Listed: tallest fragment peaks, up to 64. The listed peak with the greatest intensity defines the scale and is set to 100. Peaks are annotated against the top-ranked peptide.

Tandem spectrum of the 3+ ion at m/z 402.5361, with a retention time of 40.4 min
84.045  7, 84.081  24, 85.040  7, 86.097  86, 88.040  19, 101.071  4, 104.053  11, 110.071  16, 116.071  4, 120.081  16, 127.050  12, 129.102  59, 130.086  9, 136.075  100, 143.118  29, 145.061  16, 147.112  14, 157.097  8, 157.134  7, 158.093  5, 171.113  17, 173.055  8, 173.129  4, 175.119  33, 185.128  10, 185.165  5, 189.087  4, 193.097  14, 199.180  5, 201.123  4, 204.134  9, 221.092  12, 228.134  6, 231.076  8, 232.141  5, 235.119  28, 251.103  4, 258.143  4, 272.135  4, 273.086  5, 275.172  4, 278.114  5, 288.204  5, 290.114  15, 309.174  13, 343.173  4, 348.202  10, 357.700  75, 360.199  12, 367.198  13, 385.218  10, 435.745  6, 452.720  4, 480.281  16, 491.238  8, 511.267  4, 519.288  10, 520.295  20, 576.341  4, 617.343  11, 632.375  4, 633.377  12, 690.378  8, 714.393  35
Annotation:
imm. K-NH3	84.081
imm. L/I	86.097
a1+	88.040
imm. H	110.071
y1-H2O+	129.102
y1-NH3+	130.086
imm. Y	136.075
a2+	145.061
y1+	147.112
int. GV	157.097
b2+	173.055
int. GY-CO	193.097
y2+	204.134
int. GY	221.092
int. PH	235.119
int. GYG	278.114
y5++	309.174
int. PHI	348.202
y6++	357.700
y3+	367.198
y8++	435.745
y4+	480.281
int. PHIY	511.267
y5+	617.343
y6+	714.393
Top hit: DGYGVPHIYGK
Posterior probability: 0.99
Not ruled out: nothing close
Formula: C56H80N14O16 | Calculated monoisotopic mass: 1204.5877 Da | Matched intensity: 64% | Order taken from the database: D1-G2, G4-V5

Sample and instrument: The sample was taken from Maribacter sp. MAR_2009_72. Experimental condition: strain: MAR_2009_72 (DSM 29384); material: cells; medium: HaHa_100V with 0.3 g/L casamino acids; treatment: galactose; dose: 2 g/L; time: harvest at OD600 0.25. The digest was prepared with trypsin. Instrument: Q Exactive HF (fragmentation by HCD).